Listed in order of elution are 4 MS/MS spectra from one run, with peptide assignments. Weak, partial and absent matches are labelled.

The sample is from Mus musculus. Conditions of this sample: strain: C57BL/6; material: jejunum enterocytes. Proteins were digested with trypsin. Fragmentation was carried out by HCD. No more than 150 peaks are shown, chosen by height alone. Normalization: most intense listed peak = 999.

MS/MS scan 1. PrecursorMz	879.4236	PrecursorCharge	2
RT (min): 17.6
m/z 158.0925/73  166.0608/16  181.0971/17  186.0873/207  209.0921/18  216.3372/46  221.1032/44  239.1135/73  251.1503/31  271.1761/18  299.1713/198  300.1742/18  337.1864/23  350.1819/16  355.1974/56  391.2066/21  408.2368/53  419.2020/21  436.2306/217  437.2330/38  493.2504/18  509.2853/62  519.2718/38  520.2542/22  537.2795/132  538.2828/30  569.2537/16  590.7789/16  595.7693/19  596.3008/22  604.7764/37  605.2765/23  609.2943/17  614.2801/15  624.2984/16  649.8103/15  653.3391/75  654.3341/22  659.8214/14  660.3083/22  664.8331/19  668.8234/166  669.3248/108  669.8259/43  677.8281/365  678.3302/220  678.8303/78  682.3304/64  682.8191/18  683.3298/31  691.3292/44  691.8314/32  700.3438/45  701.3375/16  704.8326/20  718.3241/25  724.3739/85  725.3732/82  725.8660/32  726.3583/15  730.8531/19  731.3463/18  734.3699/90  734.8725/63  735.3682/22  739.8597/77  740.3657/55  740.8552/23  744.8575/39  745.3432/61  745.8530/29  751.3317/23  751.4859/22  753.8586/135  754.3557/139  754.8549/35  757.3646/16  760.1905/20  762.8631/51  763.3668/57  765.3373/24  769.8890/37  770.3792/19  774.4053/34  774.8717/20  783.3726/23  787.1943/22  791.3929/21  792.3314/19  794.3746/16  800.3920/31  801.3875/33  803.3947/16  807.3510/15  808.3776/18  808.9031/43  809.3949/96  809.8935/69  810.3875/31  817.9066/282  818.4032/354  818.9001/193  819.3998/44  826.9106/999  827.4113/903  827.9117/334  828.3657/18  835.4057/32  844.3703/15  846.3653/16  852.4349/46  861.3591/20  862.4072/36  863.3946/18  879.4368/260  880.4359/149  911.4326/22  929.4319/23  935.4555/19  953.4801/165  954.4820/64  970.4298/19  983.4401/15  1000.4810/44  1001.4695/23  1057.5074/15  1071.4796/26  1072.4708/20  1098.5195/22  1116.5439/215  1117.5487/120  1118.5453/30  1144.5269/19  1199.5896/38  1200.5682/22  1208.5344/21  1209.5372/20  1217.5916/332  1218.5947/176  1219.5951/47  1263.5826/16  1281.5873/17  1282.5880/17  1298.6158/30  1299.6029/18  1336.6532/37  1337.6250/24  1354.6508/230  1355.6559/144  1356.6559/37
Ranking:
1) NAIHTYTQAGSHM(cam)AAK | medium, 70%
Assignments: a2 158.0925; b2 186.0873; a3 271.1761; b3 299.1713; b3 M+1 300.1742; a4 408.2368; b4-17 419.2020; b4 436.2306; b4 M+1 437.2330; a5 509.2853; b5-18 519.2718; b5-17 520.2542; b5 537.2795; b5 M+1 538.2828; b6-18 682.3304; b6-18 M+1 683.3298; b6 700.3438; y6 701.3375; b7-18 783.3726; b7 801.3875; b8-18 911.4326; b8 929.4319; b9-17 983.4401; b9 1000.4810; b10 1057.5074; a11 1116.5439; a11 M+1 1117.5487; a11 M+2 1118.5453; b11 1144.5269; b12-18 1263.5826; b12 1281.5873; b12 M+1 1282.5880

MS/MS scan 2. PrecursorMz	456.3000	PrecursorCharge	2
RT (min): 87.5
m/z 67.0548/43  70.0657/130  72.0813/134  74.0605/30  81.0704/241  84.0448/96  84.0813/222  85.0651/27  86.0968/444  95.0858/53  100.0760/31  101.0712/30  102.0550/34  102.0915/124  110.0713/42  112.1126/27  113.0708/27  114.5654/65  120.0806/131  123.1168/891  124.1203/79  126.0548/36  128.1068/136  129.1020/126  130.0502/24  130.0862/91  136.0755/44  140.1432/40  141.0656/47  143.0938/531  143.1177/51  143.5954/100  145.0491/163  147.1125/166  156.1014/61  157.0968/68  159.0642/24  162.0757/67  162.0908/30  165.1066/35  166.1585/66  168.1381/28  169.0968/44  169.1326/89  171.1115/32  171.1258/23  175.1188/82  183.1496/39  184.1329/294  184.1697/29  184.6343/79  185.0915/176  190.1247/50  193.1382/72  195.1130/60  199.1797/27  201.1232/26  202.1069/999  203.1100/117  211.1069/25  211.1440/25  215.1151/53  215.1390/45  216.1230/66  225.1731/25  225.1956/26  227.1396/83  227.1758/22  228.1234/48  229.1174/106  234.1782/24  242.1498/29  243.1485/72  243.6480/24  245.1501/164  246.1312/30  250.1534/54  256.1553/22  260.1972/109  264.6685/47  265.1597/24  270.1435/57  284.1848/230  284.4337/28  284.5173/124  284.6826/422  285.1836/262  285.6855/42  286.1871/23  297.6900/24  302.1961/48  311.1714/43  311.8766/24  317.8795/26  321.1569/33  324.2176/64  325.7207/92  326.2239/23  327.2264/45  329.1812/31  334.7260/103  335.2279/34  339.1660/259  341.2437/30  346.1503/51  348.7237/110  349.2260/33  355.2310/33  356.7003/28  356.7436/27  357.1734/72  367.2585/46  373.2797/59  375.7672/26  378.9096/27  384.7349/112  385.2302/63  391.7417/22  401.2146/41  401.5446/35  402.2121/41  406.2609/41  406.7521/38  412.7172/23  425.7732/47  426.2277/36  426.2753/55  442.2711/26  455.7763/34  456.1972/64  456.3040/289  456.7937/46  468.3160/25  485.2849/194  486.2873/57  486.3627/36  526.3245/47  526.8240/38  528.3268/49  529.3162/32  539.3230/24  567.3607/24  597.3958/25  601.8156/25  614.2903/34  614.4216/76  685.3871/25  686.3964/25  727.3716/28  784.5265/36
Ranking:
1) (+26)-TGIQILLK | very low, 35%
Assignments: T immonium 74.0605; Q-17 immonium 84.0448; K-17 immonium 84.0813; L/I immonium 86.0968; a1 100.0760; Q immonium 101.0712; y1-18 129.1020; y1-17 130.0862; y1 147.1125; a2 157.0968; b2 185.0915; y2 260.1972; y3 373.2797; y4 486.3627; y5-17 597.3958; y5 614.4216; y7 784.5265

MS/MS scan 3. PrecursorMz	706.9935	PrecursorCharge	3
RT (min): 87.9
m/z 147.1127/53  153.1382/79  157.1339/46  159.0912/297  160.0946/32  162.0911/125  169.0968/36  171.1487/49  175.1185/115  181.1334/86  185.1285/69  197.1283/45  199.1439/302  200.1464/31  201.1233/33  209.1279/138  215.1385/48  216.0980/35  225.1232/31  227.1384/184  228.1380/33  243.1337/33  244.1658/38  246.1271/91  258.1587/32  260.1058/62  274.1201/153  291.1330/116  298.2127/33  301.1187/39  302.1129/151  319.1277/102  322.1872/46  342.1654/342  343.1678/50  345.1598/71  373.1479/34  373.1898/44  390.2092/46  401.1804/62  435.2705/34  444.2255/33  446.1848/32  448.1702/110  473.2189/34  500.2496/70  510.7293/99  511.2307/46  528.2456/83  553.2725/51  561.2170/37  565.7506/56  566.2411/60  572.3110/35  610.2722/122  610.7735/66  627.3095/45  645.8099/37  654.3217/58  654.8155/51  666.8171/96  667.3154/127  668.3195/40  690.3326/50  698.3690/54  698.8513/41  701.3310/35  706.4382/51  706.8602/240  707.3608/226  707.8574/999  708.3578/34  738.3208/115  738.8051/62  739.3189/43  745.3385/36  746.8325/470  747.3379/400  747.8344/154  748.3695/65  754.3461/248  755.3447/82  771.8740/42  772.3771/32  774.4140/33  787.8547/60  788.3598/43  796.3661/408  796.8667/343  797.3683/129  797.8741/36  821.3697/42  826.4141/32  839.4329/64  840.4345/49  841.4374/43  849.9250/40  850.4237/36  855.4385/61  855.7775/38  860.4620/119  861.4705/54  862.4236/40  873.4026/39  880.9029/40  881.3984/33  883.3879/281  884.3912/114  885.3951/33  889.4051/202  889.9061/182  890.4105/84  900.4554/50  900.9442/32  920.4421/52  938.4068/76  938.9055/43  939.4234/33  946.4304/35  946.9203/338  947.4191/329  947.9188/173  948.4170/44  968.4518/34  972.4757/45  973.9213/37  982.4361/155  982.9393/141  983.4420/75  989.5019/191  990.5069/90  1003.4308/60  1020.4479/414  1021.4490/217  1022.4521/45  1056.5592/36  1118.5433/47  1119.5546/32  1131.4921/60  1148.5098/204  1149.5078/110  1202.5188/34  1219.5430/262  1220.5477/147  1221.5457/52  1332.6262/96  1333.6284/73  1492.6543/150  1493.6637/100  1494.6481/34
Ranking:
1) (ac)-LADWVC(cam)LAQHESNYNTR | medium, 65%
Assignments: int LA-28 157.1339; W immonium 159.0912; W immonium M+1 160.0946; y1 175.1185; int LA 185.1285; a2 199.1439; a2 M+1 200.1464; b2-18 209.1279; int NT 216.0980; b2 227.1384; int C(cam)L-28 246.1271; y2-18 258.1587; int VC(cam) 260.1058; int C(cam)L 274.1201; int DW 302.1129; b3 342.1654; b3 M+1 343.1678; int C(cam)LA 345.1598; int ADW 373.1479; int VC(cam)L 373.1898; y3 390.2092; int DWV 401.1804; int VC(cam)LA 444.2255; int WVC(cam) 446.1848; int C(cam)LAQ 473.2189; a4 500.2496; y8^2+ 510.7293; y8^2+ M+1 511.2307; b4 528.2456; y4 553.2725; y9-18^2+ 565.7506; y9-17^2+ 566.2411; y10^2+ 610.2722; y10^2+ M+1 610.7735; b5 627.3095; y11^2+ 666.8171; y5 667.3154; y5 M+1 668.3195; y12-17^2+ 738.3208; y12^2+ 746.8325; y12^2+ M+1 747.3379; y12^2+ M+2 747.8344; y6 754.3461; y6 M+1 755.3447; y13-17^2+ 787.8547; y13-17^2+ M+1 788.3598; y13^2+ 796.3661; y13^2+ M+1 796.8667; y13^2+ M+2 797.3683; y13^2+ M+3 797.8741; y7 883.3879; y7 M+1 884.3912; y7 M+2 885.3951; y14^2+ 889.4051; y14^2+ M+1 889.9061; y14^2+ M+2 890.4105; y15-17^2+ 938.4068; y15-17^2+ M+1 938.9055; y15^2+ 946.9203; y15^2+ M+1 947.4191; y15^2+ M+2 947.9188; y15^2+ M+3 948.4170; y16-17^2+ 973.9213; y16^2+ 982.4361; y16^2+ M+1 982.9393; y16^2+ M+2 983.4420; y8 1020.4479; y8 M+1 1021.4490; y8 M+2 1022.4521; y9 1148.5098; y9 M+1 1149.5078; y10-17 1202.5188; y10 1219.5430; y10 M+1 1220.5477; y10 M+2 1221.5457; y11 1332.6262; y11 M+1 1333.6284; y12 1492.6543; y12 M+1 1493.6637

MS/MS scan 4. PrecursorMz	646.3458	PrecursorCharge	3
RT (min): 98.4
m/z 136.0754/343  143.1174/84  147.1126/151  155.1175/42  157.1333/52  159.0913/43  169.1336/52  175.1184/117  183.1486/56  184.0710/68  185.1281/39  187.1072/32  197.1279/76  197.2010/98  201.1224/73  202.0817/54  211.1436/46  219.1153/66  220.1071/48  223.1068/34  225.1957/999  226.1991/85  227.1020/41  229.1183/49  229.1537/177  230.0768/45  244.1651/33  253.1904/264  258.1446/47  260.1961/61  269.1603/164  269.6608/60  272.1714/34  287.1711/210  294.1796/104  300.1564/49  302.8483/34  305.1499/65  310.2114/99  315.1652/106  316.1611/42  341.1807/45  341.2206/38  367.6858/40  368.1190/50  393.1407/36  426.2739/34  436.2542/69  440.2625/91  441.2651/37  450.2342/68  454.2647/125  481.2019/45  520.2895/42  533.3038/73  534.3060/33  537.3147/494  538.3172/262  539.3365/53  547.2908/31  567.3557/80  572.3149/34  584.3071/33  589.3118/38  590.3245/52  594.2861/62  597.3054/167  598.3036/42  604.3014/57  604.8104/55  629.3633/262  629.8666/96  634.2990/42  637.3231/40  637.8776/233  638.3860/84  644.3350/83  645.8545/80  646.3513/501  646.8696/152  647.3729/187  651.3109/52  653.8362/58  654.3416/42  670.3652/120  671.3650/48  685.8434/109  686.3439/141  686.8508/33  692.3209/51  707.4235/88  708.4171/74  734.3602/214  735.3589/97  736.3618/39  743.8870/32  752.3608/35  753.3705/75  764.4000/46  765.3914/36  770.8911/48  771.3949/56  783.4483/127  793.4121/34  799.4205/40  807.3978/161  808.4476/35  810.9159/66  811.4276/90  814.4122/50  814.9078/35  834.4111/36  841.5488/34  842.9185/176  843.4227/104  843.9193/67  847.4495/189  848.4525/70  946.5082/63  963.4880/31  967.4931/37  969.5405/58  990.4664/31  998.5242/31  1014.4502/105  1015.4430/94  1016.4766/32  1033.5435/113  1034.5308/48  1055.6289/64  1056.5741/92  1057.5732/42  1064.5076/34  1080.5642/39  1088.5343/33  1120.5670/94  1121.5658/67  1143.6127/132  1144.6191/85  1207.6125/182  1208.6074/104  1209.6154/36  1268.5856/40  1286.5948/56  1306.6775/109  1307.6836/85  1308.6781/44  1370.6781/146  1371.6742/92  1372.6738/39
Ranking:
1) (+26)-ILGSGIYSSSVLHGM(ox)VFK | fairly high, 85%
Assignments: Y immonium 136.0754; y1 147.1126; int GSG-18 184.0710; int SV 187.1072; y3^2+ 197.1279; int GSG 202.0817; a2 225.1957; a2 M+1 226.1991; b2 253.1904; int LGS 258.1446; y2 294.1796; b3 310.2114; int LGSG 315.1652; y6^2+ 367.6858; b5-18 436.2542; b5 454.2647; y5-64 533.3038; y5-64 M+1 534.3060; b6 567.3557; y5 597.3054; y5 M+1 598.3036; y11^2+ 604.3014; y6-64 670.3652; y6-64 M+1 671.3650; y12^2+ 685.8434; y12^2+ M+1 686.3439; y12^2+ M+2 686.8508; y6 734.3602; y6 M+1 735.3589; y6 M+2 736.3618; y14^2+ 770.8911; y14^2+ M+1 771.3949; y7-64 783.4483; b8-18 799.4205; y16-64^2+ 810.9159; y15^2+ 814.4122; y15^2+ M+1 814.9078; y16-17^2+ 834.4111; y16^2+ 842.9185; y16^2+ M+1 843.4227; y16^2+ M+2 843.9193; y7 847.4495; y7 M+1 848.4525; y8 946.5082; y9 1033.5435; y10-64 1056.5741; y10-64 M+1 1057.5732; y10 1120.5670; y10 M+1 1121.5658; y11-64 1143.6127; y11-64 M+1 1144.6191; y11 1207.6125; y11 M+1 1208.6074; y11 M+2 1209.6154; y12-64 1306.6775; y12-64 M+1 1307.6836; y12-64 M+2 1308.6781; y12 1370.6781; y12 M+1 1371.6742; y12 M+2 1372.6738